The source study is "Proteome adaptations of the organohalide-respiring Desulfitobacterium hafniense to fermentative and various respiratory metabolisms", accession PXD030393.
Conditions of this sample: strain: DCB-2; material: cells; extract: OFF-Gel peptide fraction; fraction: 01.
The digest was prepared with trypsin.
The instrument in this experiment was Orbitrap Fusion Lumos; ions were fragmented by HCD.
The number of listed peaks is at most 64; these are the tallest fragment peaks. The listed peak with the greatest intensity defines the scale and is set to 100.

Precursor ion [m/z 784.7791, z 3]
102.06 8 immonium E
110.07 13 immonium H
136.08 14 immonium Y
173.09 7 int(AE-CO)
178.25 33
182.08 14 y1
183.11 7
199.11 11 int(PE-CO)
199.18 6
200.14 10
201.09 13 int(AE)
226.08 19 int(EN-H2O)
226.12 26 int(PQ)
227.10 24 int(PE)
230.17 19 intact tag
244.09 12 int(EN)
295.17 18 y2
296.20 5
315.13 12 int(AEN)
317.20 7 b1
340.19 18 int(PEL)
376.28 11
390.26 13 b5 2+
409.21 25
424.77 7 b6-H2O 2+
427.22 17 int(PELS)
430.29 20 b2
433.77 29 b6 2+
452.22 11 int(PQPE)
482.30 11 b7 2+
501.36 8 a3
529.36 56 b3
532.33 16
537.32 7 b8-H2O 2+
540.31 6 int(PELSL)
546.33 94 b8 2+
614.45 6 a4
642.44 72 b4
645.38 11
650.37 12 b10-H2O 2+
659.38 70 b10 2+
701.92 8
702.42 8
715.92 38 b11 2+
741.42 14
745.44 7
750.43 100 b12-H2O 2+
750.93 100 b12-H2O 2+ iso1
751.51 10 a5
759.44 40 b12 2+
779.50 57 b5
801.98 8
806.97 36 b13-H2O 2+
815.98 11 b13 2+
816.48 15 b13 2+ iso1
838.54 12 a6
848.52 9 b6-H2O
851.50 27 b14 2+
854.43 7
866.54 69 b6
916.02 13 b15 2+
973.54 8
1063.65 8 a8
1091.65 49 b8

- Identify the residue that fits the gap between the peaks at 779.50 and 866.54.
  Between the peaks lies a gap of 87.04, matching serine (S), for which the residue mass is 87.03.

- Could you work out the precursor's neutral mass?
  With 1.00728 as the proton mass, (m/z − 1.00728) × 3 = 2351.315 Da.

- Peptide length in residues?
  Length: 19 residues.

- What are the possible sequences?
  (tmt)-SLVIHSPQPELSLAENILY
P(correct): 0.99
Next best: none close

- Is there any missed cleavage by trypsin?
  It has none.

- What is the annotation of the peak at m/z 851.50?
  Ion b14 2+ is the peak at m/z 851.50: the first 14 residues (SLVIHSPQPELSLA), charge 2+.